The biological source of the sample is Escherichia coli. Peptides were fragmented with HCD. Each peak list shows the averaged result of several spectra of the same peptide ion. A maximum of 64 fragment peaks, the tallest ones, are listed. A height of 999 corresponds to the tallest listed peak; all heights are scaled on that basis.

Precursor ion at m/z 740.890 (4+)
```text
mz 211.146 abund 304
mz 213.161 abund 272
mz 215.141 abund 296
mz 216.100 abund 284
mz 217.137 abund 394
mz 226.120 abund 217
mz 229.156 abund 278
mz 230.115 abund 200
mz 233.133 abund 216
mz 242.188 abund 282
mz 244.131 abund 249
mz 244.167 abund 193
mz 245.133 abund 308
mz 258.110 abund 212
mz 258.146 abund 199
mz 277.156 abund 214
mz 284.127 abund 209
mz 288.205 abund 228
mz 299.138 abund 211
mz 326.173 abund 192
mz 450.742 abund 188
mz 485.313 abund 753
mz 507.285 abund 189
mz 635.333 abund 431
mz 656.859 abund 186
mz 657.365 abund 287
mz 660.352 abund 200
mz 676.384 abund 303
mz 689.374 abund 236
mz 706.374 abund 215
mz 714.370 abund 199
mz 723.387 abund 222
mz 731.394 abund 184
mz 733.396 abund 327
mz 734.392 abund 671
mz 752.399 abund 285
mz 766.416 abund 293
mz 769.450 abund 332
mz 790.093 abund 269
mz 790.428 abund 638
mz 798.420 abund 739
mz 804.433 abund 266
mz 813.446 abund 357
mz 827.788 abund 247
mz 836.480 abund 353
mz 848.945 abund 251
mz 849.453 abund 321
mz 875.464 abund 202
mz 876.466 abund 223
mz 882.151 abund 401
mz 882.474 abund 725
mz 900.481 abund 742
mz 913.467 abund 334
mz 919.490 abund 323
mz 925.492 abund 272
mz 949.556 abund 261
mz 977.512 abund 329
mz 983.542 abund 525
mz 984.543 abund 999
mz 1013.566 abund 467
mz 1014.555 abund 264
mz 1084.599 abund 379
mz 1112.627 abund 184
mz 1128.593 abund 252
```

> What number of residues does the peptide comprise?
It has 26 residues.

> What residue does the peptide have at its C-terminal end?
Arginine (R)

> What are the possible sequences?
TSQYLLSTLKETPADAEVISHQLM[Oxidation]LR
Confidence in the match: almost certain, 99%

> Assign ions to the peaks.
int. ADA (258.11), int. PAD (284.13), y_2 (288.21), b_3-H2O (299.14), y_7^2 (450.74), y_8^2 (507.29), y_11^2 (656.86), y_11^2 13C (657.37), y_5 (676.38), b_6 (706.37), y_12^2 (714.37), y_19^3 (723.39), y_20^3 (752.40), y_14-CH4SO^2 (766.42), y_21^3 (790.09), y_21^3 13C (790.43), y_14^2 (798.42), y_6 (813.45), y_22^3 (827.79), y_7-CH4SO (836.48), y_15^2 (848.95), y_15^2 13C (849.45), y_23^3 (882.15), y_7-H2O (882.47), y_7 (900.48), y_16^2 (913.47), y_8-CH4SO (949.56), y_17^2 (977.51), y_8 (1013.57), y_8 13C (1014.56), y_9 (1112.63)

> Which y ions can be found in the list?
y2, y5, y6, y7, y8, y9, y11, y12, y14, y15, y16, y17, y19, y20, y21, y22 and y23.

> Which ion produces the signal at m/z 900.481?
m/z 900.481 is assigned as y_7, that is, the last 7 residues (SHQLMLR), charge 1+.

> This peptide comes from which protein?
Proline--tRNA ligase (proS, P16659), residues 3 to 28.